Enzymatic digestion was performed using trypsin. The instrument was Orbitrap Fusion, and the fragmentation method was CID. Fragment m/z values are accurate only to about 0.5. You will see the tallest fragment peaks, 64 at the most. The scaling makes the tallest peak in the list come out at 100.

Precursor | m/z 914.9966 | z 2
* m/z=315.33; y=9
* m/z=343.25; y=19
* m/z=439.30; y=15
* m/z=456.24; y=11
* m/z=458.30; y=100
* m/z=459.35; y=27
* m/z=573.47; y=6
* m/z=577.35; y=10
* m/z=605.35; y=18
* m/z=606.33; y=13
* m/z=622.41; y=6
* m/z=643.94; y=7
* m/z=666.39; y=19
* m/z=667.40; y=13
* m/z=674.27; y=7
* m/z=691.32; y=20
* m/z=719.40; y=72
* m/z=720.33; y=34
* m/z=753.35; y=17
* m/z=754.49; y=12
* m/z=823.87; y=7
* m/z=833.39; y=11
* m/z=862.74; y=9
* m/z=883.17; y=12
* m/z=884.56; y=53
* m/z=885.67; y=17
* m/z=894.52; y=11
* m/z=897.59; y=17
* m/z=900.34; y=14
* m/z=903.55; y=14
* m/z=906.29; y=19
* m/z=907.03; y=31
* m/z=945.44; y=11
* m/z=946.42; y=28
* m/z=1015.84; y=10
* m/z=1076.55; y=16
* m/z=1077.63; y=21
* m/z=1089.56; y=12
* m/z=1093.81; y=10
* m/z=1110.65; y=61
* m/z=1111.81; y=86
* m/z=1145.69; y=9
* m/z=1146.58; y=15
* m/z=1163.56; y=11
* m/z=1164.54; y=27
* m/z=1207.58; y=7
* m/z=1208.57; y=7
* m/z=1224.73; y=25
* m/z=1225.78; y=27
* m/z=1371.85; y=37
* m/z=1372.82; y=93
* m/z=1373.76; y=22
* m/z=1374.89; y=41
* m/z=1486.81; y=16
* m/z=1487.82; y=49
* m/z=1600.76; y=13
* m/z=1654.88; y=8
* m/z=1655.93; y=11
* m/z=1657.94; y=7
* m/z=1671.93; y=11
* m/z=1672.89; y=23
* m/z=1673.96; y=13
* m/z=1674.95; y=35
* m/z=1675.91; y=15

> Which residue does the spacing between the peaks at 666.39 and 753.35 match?
They sit 86.96 apart, and that matches serine (S) (residue mass 87.03).

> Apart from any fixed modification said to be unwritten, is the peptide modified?
Modified: yes (a TMT 6/10/11-plex tag on the N-terminus).

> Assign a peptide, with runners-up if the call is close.
1. (tmt)-LDFNPEMSPLPALR (very strong)

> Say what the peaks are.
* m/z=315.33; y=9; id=a1
* m/z=343.25; y=19; id=b1
* m/z=439.30; y=15; id=y4-NH3
* m/z=456.24; y=11; id=y4
* m/z=458.30; y=100; id=b2
* m/z=459.35; y=27; id=b2+i
* m/z=573.47; y=6; id=unassigned
* m/z=577.35; y=10; id=a3
* m/z=605.35; y=18; id=b3
* m/z=606.33; y=13; id=unassigned
* m/z=622.41; y=6; id=unassigned
* m/z=643.94; y=7; id=unassigned
* m/z=666.39; y=19; id=y6
* m/z=667.40; y=13; id=unassigned
* m/z=674.27; y=7; id=unassigned
* m/z=691.32; y=20; id=unassigned
* m/z=719.40; y=72; id=b4
* m/z=720.33; y=34; id=b4+i
* m/z=753.35; y=17; id=y7
* m/z=754.49; y=12; id=unassigned
* m/z=823.87; y=7; id=unassigned
* m/z=833.39; y=11; id=unassigned
* m/z=862.74; y=9; id=unassigned
* m/z=883.17; y=12; id=unassigned
* m/z=884.56; y=53; id=y8
* m/z=885.67; y=17; id=y8+i
* m/z=894.52; y=11; id=unassigned
* m/z=897.59; y=17; id=unassigned
* m/z=900.34; y=14; id=unassigned
* m/z=903.55; y=14; id=unassigned
* m/z=906.29; y=19; id=precursor-H2O²⁺
* m/z=907.03; y=31; id=unassigned
* m/z=945.44; y=11; id=b6
* m/z=946.42; y=28; id=unassigned
* m/z=1015.84; y=10; id=unassigned
* m/z=1076.55; y=16; id=b7
* m/z=1077.63; y=21; id=unassigned
* m/z=1089.56; y=12; id=unassigned
* m/z=1093.81; y=10; id=unassigned
* m/z=1110.65; y=61; id=y10
* m/z=1111.81; y=86; id=unassigned
* m/z=1145.69; y=9; id=unassigned
* m/z=1146.58; y=15; id=b8-NH3
* m/z=1163.56; y=11; id=b8
* m/z=1164.54; y=27; id=unassigned
* m/z=1207.58; y=7; id=y11-NH3
* m/z=1208.57; y=7; id=unassigned
* m/z=1224.73; y=25; id=y11
* m/z=1225.78; y=27; id=unassigned
* m/z=1371.85; y=37; id=y12
* m/z=1372.82; y=93; id=unassigned
* m/z=1373.76; y=22; id=b10
* m/z=1374.89; y=41; id=unassigned
* m/z=1486.81; y=16; id=y13
* m/z=1487.82; y=49; id=unassigned
* m/z=1600.76; y=13; id=unassigned
* m/z=1654.88; y=8; id=b13
* m/z=1655.93; y=11; id=unassigned
* m/z=1657.94; y=7; id=unassigned
* m/z=1671.93; y=11; id=unassigned
* m/z=1672.89; y=23; id=unassigned
* m/z=1673.96; y=13; id=unassigned
* m/z=1674.95; y=35; id=unassigned
* m/z=1675.91; y=15; id=unassigned